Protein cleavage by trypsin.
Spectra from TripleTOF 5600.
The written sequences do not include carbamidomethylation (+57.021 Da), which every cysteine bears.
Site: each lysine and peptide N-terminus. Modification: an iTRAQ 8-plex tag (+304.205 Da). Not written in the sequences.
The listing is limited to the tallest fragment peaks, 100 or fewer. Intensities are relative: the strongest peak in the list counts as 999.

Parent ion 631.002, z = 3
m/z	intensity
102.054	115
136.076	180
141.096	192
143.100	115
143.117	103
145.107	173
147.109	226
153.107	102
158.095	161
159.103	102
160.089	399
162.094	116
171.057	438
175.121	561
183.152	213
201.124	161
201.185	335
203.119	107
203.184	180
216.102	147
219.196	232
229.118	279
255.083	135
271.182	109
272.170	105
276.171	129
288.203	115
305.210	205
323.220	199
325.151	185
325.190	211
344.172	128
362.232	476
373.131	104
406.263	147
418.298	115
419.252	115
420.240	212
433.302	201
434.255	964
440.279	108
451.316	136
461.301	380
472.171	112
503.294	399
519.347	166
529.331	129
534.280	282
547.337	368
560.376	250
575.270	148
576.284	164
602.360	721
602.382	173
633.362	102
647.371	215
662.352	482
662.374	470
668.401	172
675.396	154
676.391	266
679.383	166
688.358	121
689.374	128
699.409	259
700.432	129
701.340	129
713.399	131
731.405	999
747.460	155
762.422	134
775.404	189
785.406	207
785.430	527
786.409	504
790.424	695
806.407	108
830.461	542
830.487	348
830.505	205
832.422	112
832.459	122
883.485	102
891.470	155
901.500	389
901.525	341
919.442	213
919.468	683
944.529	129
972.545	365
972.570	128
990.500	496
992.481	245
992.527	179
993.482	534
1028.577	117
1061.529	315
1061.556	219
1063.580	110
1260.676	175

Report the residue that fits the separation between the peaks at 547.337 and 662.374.
The spacing comes out at 115.037. That corresponds to aspartate (D), residue mass 115.027.

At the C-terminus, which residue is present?
Arginine, symbol R.

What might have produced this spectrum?
  EIDQEAAVEVSQLR (near certain)

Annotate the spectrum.
102.054: imm. E
158.095: y1-NH3
175.121: y1
288.203: y2
305.210: whole tag
406.263: a1
434.255: b1
503.294: y4
519.347: a2
529.331: b2-H2O
547.337: b2
602.360: y5
662.374: b3
713.399: y6-H2O
731.405: y6
790.424: b4
830.461: y7
883.485: y8-H2O
891.470: a5
901.500: y8
919.468: b5
972.545: y9
990.500: b6
1061.529: b7

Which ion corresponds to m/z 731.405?
The peak at m/z 731.405 belongs to y6, i.e. the last 6 residues (EVSQLR), charge 1+.